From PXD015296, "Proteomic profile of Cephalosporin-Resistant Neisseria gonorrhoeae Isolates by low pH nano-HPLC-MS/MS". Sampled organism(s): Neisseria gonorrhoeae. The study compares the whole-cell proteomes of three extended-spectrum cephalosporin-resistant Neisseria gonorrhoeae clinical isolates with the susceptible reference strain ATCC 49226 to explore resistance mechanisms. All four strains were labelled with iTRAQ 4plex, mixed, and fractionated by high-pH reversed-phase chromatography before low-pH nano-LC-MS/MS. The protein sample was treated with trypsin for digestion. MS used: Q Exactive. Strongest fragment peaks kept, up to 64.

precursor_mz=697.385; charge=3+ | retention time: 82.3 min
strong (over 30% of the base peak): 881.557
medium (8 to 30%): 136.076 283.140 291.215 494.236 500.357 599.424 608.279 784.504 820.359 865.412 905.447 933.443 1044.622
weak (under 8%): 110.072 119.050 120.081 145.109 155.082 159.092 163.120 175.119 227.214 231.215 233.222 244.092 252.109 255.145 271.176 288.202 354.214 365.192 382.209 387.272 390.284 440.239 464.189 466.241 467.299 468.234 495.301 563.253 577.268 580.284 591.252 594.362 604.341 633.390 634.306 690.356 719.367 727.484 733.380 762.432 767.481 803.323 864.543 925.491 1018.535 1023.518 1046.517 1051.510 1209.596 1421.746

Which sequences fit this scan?
DQIHNPDLIYPGQVLVLR
ID confidence: 99%

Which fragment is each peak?
175.119 y1 | 288.202 y2 | 387.272 y3 | 500.357 y4 | 599.424 y5 | 727.484 y6 | 784.504 y7 | 881.557 y8 | 1044.622 y9 | 244.092 b2 | 494.236 b4 | 608.279 b5 | 820.359 b7 | 933.443 b8 | 1209.596 b10 | 271.176 y2-NH3 | 767.481 y7-NH3 | 591.252 b5-NH3 | 466.241 a4 | 580.284 a5 | 905.447 a8 | 155.082 internal PG | 252.109 internal HN | 283.140 internal PGQ | 365.192 internal IHN | 382.209 internal PGQV | 464.189 internal HNPD | 594.362 internal PGQVLV | 110.072 imm. H | 136.076 imm. Y

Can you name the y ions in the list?
y1, y2, y3, y4, y5, y6, y7, y8 and y9.

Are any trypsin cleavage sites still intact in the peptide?
There are none.